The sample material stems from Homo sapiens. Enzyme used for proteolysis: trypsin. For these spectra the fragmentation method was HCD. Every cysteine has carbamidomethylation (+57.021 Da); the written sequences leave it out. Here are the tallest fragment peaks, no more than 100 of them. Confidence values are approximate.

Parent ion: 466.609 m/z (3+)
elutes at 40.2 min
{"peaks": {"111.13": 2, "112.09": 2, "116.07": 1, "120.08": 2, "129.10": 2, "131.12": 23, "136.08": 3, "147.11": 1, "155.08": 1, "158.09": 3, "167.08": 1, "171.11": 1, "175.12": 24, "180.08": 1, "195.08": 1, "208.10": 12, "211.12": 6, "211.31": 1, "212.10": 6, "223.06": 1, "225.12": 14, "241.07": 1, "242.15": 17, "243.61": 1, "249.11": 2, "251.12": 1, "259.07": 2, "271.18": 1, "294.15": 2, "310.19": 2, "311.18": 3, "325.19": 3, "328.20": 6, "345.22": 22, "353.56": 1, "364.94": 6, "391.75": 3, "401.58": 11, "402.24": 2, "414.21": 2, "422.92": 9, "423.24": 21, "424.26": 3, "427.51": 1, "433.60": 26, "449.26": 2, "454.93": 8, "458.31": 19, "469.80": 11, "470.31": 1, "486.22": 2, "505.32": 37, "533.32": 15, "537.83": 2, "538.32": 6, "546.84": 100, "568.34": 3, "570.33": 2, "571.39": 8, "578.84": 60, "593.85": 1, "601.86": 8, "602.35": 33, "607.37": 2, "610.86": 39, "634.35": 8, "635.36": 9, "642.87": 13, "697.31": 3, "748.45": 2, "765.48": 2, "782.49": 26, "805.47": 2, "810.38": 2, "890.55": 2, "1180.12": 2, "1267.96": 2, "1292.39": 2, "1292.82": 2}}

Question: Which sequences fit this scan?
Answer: LQM[Oxidation]ARPNILGLR [99%]

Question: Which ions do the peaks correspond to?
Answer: 175.12: y1+; 345.22: y3+; 458.31: y4+; 571.39: y5+; 782.49: y7+; 391.75: y7++; 469.80: y8++; 505.32: y9++; 578.84: y10++; 642.87: y11++; 242.15: b2+; 414.21: b7++; 158.09: y1-NH3+; 271.18: y2-NH3+; 328.20: y3-NH3+; 546.84: y10-CH4SO++; 570.33: y10-NH3++; 610.86: y11-CH4SO++; 634.35: y11-NH3++; 225.12: b2-NH3+; 325.19: b3-CH4SO+; 810.38: b7-NH3+; 171.11: int(LG); 212.10: int(PN); 112.09: Imm-R-NH3

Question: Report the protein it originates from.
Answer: Oncostatin-M (OSM, P13725), residues 136 to 147.